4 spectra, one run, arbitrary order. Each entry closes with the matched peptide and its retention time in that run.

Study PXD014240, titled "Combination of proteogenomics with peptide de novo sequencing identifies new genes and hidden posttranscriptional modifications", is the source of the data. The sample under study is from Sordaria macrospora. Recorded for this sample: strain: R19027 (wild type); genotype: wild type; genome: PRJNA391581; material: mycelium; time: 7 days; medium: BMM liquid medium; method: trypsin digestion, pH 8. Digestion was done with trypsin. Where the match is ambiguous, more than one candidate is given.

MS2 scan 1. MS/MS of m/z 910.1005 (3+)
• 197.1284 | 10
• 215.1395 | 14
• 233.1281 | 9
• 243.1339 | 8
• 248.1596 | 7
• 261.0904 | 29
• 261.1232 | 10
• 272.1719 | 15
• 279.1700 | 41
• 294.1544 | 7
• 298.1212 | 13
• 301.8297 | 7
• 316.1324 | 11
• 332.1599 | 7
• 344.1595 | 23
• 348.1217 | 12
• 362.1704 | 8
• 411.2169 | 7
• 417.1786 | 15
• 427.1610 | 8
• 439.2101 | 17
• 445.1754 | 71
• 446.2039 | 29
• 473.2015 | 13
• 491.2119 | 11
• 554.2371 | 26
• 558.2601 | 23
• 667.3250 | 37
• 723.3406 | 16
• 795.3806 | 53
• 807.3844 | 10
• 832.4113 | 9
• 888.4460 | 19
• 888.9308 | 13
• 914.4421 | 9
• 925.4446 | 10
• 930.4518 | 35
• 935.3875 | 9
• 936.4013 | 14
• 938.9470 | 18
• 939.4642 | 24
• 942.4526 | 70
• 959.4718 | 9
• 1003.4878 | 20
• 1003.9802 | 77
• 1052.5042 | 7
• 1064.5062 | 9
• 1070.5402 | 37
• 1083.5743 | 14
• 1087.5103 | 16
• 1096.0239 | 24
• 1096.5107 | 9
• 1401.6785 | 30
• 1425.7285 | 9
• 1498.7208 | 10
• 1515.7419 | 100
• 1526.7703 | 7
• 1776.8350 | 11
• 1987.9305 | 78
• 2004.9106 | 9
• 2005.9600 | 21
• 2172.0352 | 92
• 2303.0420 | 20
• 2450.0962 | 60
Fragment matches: 279.17 -> y2 +IF, 723.34 -> y6, 439.21 -> b4, 554.24 -> b5 +D, 667.33 -> b6 +L, 795.38 -> b7 +Q, 942.45 -> b8 +F, 1070.54 -> b9 +K, 1401.68 -> b12 +PAY, 1515.74 -> b13 +N, 888.45 -> b15++ +PY, 938.95 -> b16++ +T, 2005.96 -> b17 +E, 1003.49 -> b17++, 2450.10 -> b21, 1498.72 -> b13-NH3, 930.45 -> b16-NH3++, 1987.93 -> b17-H2O, 2172.04 -> b19-H2O, 2303.04 -> b20-H2O, 411.22 -> a4, 215.14 -> EI-CO internal, 233.13 -> PY-CO internal, 243.13 -> EI internal, 261.09 -> ME internal, 261.12 -> PY internal, 298.12 -> PSM-H2O internal, 316.13 -> PSM internal, 332.16 -> PAY internal, 344.16 -> PYT-H2O internal, 348.12 -> SME internal, 362.17 -> PYT internal, 445.18 -> EPSM internal, 446.20 -> PAYN internal, 491.21 -> PYTE internal, 558.26 -> PSMEI internal
Rank 1: MGLHDLQFKPAYNPYTEPSMEIF
ID confidence: secure, 99%
Next best: none found
tR = 84.7 min

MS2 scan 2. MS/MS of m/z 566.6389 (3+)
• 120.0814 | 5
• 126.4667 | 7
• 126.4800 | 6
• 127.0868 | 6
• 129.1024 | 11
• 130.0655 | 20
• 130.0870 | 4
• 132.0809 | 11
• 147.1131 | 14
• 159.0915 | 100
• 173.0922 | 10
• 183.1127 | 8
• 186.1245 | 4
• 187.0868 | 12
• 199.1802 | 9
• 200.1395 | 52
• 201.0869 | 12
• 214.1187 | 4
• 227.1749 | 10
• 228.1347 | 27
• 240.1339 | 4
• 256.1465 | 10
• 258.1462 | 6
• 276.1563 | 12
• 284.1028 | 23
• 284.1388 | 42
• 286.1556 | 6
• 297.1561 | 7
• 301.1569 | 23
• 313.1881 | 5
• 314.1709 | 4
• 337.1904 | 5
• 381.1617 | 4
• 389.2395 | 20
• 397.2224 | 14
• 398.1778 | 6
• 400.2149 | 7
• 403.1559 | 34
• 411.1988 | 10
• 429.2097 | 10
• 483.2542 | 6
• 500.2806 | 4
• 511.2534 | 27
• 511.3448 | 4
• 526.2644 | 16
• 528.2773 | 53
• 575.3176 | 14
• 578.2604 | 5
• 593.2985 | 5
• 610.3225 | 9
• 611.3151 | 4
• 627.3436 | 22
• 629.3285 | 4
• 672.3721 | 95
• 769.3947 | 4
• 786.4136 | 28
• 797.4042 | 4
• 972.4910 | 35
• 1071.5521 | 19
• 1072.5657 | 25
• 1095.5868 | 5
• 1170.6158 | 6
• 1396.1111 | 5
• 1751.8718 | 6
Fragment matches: 147.11 -> y1 +K, 276.16 -> y2 +E, 389.24 -> y3 +I, 575.32 -> y4 +W, 672.37 -> y5 +P, 786.41 -> y6 +N, 972.49 -> y7 +W, 1071.55 -> y8 +V, 1170.62 -> y9 +V, 228.13 -> b2 +NL, 429.21 -> b4 +SN, 528.28 -> b5 +V, 627.34 -> b6 +V, 129.10 -> y1-H2O, 130.09 -> y1-NH3, 258.15 -> y2-H2O, 769.39 -> y6-NH3, 297.16 -> b3-H2O, 411.20 -> b4-H2O, 511.25 -> b5-NH3, 610.32 -> b6-NH3, 200.14 -> a2, 500.28 -> a5, 186.12 -> NV-CO internal, 214.12 -> NV internal, 256.15 -> PW-CO internal, 284.14 -> PW internal, 286.16 -> VW internal, 313.19 -> NVV internal, 397.22 -> PWI internal, 526.26 -> PWIE internal, 159.09 -> imm W
Rank 1: NLSNVVVWNPWIEK
ID confidence: secure, 99%
Next best: none found
tR = 80.6 min

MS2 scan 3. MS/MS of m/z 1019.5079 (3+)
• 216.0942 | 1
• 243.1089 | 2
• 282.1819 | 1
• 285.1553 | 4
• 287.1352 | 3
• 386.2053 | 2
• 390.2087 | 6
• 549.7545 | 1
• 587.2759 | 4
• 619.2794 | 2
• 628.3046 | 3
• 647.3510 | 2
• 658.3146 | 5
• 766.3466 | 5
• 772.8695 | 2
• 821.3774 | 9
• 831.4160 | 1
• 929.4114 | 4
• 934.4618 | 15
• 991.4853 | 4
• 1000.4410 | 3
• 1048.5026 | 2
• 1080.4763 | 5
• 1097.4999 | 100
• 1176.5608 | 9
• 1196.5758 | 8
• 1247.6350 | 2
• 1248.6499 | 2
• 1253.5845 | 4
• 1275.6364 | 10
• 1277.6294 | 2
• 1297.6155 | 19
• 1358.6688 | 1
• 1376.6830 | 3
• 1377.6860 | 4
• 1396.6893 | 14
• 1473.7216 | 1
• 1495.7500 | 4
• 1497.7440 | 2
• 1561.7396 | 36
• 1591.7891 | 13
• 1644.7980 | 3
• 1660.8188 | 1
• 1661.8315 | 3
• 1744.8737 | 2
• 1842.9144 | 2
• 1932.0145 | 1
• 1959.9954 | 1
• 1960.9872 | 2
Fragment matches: 390.21 -> y3 +SQR, 619.28 -> y5 +ND, 766.35 -> y6 +F, 929.41 -> y7 +Y, 1000.44 -> y8 +A, 1097.50 -> y9 +P, 1196.58 -> y10 +V, 1297.62 -> y11 +T, 1396.69 -> y12 +V, 1495.75 -> y13 +V, 587.28 -> b5, 658.31 -> b6 +A, 821.38 -> b7 +Y, 934.46 -> b8 +L, 991.49 -> b9 +G, 1048.50 -> b10 +G, 1176.56 -> b11 +Q, 1275.64 -> b12 +V, 1376.68 -> b13 +T, 1660.82 -> b16 +NAV, 1960.00 -> b19 +VTV, 1080.48 -> y9-NH3, 1358.67 -> b13-H2O, 772.87 -> b15-NH3++, 1842.91 -> b18-H2O, 1247.64 -> a12, 1932.01 -> a19, 243.11 -> GGQ internal, 285.16 -> GQV internal, 287.14 -> TNA internal, 386.21 -> GQVT internal, 1377.69 -> b13 13C, 1661.83 -> b16 13C, 1960.99 -> b19 13C
Rank 1: RETAEAYLGGQVTNAVVTVPAYFNDSQR
ID confidence: secure, 99%
Next best: none found
tR = 71.5 min

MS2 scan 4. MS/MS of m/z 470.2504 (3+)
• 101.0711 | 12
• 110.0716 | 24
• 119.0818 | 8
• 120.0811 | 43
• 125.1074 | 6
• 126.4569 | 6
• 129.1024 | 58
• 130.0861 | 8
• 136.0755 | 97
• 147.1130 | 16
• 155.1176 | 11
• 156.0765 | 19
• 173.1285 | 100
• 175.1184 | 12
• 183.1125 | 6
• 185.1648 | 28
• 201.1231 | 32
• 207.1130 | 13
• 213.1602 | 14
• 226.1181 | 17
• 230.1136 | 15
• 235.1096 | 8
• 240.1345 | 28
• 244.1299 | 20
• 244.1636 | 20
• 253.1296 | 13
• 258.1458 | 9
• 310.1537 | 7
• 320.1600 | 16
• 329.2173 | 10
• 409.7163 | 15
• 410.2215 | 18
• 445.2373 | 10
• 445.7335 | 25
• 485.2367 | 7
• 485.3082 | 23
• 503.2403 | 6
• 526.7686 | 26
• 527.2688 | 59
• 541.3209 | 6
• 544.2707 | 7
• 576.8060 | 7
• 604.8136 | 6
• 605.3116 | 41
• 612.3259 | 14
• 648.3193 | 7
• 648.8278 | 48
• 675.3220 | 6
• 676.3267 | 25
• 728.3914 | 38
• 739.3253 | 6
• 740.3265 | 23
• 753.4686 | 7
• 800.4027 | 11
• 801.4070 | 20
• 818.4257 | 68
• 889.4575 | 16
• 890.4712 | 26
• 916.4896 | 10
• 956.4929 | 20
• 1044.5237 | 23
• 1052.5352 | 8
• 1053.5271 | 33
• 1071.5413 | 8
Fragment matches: 156.08 -> y1 +H, 253.13 -> y2 +P, 310.15 -> y3 +G, 818.43 -> y8, 409.72 -> y8++, 889.46 -> y9 +A, 445.24 -> y9++, 1052.54 -> y10 +Y, 526.77 -> y10++, 604.81 -> y12++ +GV, 648.32 -> y13++ +S, 201.12 -> b2 +LS, 258.15 -> b3 +G, 801.41 -> y8-NH3, 183.11 -> b2-H2O, 240.13 -> b3-H2O, 173.13 -> a2, 226.12 -> AGP internal, 244.13 -> SGV internal, 320.16 -> GVY internal, 110.07 -> imm H, 136.08 -> imm Y
Rank 1: LSGVYAPRPSAGPH
ID confidence: secure, 99%
Next best: none found
tR = 23.8 min